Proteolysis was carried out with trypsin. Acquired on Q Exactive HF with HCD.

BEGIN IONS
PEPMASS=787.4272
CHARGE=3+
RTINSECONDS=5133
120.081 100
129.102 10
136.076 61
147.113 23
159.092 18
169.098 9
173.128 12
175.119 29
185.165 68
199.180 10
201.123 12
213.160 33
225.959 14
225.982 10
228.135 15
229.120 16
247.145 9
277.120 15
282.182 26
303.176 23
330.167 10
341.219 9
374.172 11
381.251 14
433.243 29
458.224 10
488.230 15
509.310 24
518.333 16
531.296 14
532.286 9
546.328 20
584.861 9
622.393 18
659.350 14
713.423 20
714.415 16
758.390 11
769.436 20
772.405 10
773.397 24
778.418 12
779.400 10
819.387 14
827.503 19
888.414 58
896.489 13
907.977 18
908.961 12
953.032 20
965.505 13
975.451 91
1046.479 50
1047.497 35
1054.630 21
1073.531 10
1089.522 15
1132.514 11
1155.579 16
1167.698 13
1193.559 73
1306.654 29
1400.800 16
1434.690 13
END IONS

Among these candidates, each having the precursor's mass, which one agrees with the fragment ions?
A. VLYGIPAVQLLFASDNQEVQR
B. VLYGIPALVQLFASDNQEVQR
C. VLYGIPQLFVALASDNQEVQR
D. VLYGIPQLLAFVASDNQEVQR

B

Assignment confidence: 99%
Fragment assignments: F immonium = 120.081, y8 = 975.451, y10 = 1193.559, a2 = 185.165, Y immonium = 136.076, y7 = 888.414, y9 = 1046.479, b2 = 213.160, y1 = 175.119, b4 = 433.243, y11 = 1306.654, int IPA = 282.182, int PALVQ = 509.310, y6 = 773.397, y2 = 303.176, b10 = 1054.630, b5 = 546.328, b8 = 827.503, int PALVQL = 622.393, y16(2+) = 907.977, b7 = 714.415, a5 = 518.333, int EV = 229.120, y8(2+) = 488.230, int VQ = 228.135, int PALV = 381.251, y4 = 531.296, y5 = 659.350, y12 = 1434.690, b11 = 1167.698, int EV-CO = 201.123, y13-H2O(2+) = 758.390, int PA = 169.098, int LVQ = 341.219